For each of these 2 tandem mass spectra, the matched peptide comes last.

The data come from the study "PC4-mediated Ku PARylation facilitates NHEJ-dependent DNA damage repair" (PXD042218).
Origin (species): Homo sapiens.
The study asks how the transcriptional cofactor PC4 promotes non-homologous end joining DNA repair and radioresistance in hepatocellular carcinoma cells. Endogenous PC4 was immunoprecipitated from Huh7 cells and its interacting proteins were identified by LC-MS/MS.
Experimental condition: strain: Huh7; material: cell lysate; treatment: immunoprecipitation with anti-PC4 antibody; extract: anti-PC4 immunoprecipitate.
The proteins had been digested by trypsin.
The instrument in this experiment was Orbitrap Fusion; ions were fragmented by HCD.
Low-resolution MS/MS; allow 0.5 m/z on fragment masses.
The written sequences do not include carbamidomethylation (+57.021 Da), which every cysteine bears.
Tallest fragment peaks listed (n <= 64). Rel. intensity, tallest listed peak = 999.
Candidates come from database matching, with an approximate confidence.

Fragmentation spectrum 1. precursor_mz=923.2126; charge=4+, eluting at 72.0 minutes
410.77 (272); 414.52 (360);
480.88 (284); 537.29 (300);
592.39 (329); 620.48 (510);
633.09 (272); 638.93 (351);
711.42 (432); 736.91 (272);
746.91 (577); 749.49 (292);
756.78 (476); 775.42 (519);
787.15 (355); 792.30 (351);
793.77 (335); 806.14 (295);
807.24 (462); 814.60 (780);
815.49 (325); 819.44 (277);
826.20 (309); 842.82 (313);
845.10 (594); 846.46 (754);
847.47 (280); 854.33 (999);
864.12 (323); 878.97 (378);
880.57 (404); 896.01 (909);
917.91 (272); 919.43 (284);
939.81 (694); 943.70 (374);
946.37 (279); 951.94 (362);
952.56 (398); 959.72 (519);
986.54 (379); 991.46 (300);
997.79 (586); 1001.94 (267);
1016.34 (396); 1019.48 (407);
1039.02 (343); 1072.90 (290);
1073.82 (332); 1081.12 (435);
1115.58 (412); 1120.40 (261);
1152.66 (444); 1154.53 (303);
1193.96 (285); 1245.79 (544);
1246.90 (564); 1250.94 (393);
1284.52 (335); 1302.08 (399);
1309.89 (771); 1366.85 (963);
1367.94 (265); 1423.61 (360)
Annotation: y9 = 991.46 | y16^2 = 951.94 | y17^2 +E = 1016.34 | y21^2 = 1245.79 | y22^2 +Q = 1309.89 | y31^3 = 1154.53 | b8 = 775.42 | b9 +A = 846.46 | b18^2 or b10 = 959.72 | b9 iso1 = 847.47
Putative peptide: TKGGNVFAALIQDQSEEEEEEEKHPPKPAKPEK
Assignment confidence: 90%
Modified residues: none
Explained intensity: 18%
Source protein: ATP-binding cassette sub-family F member 1 (ABCF1, Q8NE71)
Residues whose order the peaks leave open: T1-K2, G3-A8, D13-E16, E18-H24, P25-K33

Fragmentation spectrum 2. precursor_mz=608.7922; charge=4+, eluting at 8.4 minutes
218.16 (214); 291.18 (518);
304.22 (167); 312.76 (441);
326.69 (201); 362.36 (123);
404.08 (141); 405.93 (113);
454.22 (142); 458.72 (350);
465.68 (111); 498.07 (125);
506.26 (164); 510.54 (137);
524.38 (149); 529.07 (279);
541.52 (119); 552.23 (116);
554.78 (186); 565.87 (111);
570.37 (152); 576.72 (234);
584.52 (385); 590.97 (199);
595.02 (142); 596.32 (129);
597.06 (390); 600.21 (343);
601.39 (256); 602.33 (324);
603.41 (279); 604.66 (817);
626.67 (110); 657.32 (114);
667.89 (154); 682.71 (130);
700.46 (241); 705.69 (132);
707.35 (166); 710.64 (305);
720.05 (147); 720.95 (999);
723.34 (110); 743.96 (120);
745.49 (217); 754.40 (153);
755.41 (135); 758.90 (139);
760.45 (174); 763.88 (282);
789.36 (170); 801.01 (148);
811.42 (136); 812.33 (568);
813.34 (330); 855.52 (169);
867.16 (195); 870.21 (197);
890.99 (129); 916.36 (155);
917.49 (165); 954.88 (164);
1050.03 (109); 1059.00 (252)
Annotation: y2 +AK = 218.16 | y10 = 916.36 | y10^2 = 458.72 | y15^2 = 720.05 | y17^2 +PS = 812.33 | y18^2 +S = 855.52 | y19^2 +A = 890.99 | y21^2 +GA = 954.88 | y24^3 +GGH = 720.95 | b6 = 524.38 | b7^2 +G = 291.18 | b8^2 +A = 326.69 | b9 +A = 723.34 | b9^2 = 362.36 | b10^2 +S = 405.93 | b11^2 +P = 454.22 | b14^2 +SEK = 626.67 | b17^2 +GAH = 758.90 | y7-18 = 657.32 | b6-18 or b17^3 = 506.26 | p-18^4 = 604.66
Putative peptide: GSKGGHGAASPSEKGAHPSGGADDVAK
Assignment confidence: 99%
Modified residues: none
Explained intensity: 39%
Source protein: Cytoskeleton-associated protein 4 (CKAP4, Q07065)
Residues whose order the peaks leave open: G1-K3, G4-H6, E13-K14, G15-H17, P18-V25, A26-K27